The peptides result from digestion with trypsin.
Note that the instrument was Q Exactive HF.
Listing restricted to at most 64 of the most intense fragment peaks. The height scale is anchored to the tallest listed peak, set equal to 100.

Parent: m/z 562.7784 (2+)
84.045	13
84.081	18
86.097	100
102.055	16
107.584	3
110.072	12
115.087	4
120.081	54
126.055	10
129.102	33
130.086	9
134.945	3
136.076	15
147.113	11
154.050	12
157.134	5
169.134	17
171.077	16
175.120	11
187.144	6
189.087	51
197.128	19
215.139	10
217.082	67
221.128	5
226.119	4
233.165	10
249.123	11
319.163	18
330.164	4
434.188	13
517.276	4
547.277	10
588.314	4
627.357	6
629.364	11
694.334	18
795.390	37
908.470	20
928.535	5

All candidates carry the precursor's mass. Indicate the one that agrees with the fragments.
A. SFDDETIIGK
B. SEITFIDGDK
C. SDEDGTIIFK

Answer: B
Per candidate, the matched b and y ions number 1 for A, 9 for B and 1 for C.

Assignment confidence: 99%
Matched peaks:
m/z 147.113: y1+
m/z 319.163: y3+
m/z 434.188: y4+
m/z 547.277: y5+
m/z 694.334: y6+
m/z 795.390: y7+
m/z 908.470: y8+
m/z 217.082: b2+
m/z 330.164: b3+
m/z 129.102: y1-H2O+
m/z 130.086: y1-NH3+
m/z 189.087: a2+
m/z 187.144: int. IT-CO
m/z 197.128: int. IT-H2O
m/z 215.139: int. IT
m/z 221.128: int. TF-CO
m/z 249.123: int. TF
m/z 84.045: Imm-E-H2O
m/z 84.081: Imm-K-NH3
m/z 86.097: Imm-L/I
m/z 102.055: Imm-E
m/z 120.081: Imm-F